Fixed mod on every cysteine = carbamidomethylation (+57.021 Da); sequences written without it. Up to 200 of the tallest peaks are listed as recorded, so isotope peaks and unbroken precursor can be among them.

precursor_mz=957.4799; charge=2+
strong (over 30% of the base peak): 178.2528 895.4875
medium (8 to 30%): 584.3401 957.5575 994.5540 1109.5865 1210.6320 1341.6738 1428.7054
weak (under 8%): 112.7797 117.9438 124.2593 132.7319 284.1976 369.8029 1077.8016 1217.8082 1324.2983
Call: GLLSDSMTDVPVDTGVAAR(+10.01) [90%]
PTMs: a heavy SILAC label on R19
Chemical formula: C73[13C]6H134N18[15N]4O30S
Precursor error: +0.7 ppm
Matched intensity: 70%
Bond coverage: 8 of 18
Source protein: Tumor protein D54 (TPD52L2, O43399)
Residues: 16-34
Species: Homo sapiens
Measured neutral mass: 1912.945 Da
Peak assignments: b3 284.1976; y6 584.3401; y9 895.4875; y10 994.5540; y11 1109.5865; y12 1210.6320; y13 1341.6738; y14 1428.7054

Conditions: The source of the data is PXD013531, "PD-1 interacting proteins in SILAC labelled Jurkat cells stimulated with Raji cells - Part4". Source organism: Homo sapiens. Recorded for this sample: strain: Jurkat T cells with heavy-labelled Raji B cells; material: PD-1-OST affinity-purified complexes from cell lysate; extract: Strep-Tactin affinity purification. Digestion of the proteins employed trypsin. Measurements were performed with Orbitrap Fusion Lumos as the instrument. Processing: isotope clusters collapsed and converted to charge 1; other peaks left as measured.